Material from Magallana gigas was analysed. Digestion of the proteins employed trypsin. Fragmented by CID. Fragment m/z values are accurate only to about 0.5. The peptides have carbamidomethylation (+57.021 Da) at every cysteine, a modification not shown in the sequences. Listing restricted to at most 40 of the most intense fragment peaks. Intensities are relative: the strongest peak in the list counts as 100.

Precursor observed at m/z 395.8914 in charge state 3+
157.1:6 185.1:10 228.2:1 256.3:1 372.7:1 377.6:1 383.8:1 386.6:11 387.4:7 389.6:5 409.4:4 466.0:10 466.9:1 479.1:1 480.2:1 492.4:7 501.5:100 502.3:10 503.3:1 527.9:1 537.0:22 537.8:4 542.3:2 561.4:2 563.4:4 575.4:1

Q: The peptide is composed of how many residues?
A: A total of 11 residues.

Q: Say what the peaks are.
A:
501.5: y9(2+)
537.0: y10(2+)
466.0: y8(2+)
185.1: b2
492.4: y9-H2O(2+)
409.4: y7(2+)

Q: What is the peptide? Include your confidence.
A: LAAINKDGVER
Assignment confidence: 99%
Runners-up: nothing close

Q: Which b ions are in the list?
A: b2.

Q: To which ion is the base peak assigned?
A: The ion observed at m/z 501.5 is y9(2+). It represents the last 9 residues (AINKDGVER), charge 2+.